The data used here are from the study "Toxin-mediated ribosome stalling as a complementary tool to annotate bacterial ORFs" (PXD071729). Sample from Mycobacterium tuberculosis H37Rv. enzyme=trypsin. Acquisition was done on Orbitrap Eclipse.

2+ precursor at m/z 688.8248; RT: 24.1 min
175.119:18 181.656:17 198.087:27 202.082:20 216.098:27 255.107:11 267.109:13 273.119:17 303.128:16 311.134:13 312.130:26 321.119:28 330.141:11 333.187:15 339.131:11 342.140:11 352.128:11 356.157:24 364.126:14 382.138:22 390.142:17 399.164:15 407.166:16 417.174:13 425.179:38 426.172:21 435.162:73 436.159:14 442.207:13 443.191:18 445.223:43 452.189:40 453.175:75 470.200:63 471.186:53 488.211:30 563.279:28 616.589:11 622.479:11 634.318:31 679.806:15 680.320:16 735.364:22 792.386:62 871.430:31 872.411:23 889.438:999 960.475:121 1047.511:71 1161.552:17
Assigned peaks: 175.119 [y1+]; 333.187 [y3+]; 563.279 [y5+]; 634.318 [y6+]; 735.364 [y7+]; 792.386 [y8+]; 889.438 [y9+]; 445.223 [y9++]; 960.475 [y10+]; 1047.511 [y11+]; 1161.552 [y12+]; 216.098 [b3+]; 330.141 [b4+]; 417.174 [b5+]; 488.211 [b6+]; 871.430 [y9-H2O+]; 872.411 [y9-NH3+]; 198.087 [b3-H2O+]; 312.130 [b4-H2O+]; 399.164 [b5-H2O+]; 470.200 [b6-H2O+]; 471.186 [b6-NH3+]; 202.082 [int(NS)]; 273.119 [int(GTN)]; 303.128 [int(TNS)]
Ranking:
1. GGTNSAPGTATESAR - secure
PTMs: none | Molecular formula: C53H89N19O24 | Theoretical neutral mass: 1375.6328 Da | Share of listed intensity explained: 77% | Bond coverage: 10 of 14 | Taxon: Mycobacterium tuberculosis | Order taken from the database: G1-T3, T11-E12, S13-A14